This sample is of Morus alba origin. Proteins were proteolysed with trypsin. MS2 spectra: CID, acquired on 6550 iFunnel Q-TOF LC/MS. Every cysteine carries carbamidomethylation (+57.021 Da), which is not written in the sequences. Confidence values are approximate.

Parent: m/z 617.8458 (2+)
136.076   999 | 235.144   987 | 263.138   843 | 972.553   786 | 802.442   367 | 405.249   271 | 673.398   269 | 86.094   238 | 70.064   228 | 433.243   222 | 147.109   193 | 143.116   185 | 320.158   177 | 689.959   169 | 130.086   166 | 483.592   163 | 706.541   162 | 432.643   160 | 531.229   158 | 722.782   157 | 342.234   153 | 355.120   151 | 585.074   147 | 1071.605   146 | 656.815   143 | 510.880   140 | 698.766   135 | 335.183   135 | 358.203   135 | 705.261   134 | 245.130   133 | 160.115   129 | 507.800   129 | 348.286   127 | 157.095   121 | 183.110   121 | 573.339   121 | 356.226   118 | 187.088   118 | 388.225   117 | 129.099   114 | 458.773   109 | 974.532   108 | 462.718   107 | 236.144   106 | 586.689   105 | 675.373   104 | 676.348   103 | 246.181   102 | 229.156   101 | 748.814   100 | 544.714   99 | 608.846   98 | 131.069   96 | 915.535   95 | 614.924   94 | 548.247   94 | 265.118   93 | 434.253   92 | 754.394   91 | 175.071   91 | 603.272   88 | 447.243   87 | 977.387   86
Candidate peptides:
- YVGIELWQVK [99%]
Formula: C60H91N13O15 | Theoretical neutral mass: 1233.6758 Da | Protein: Calreticulin (L484_004111, W9RAX3) | Location: 326-335 | Neutral mass: 1233.677 Da
Assignments: 246.181 y2; 673.398 y5; 802.442 y6; 915.535 y7; 972.553 y8; 1071.605 y9; 263.138 b2; 320.158 b3; 433.243 b4; 675.373 b6; 130.086 y1-17; 229.156 y2-17; 356.226 y3-18; 245.130 b2-18; 235.144 a2; 405.249 a4; 608.846 p-18(2+); 157.095 internal VG; 86.094 imm L/I; 136.076 imm Y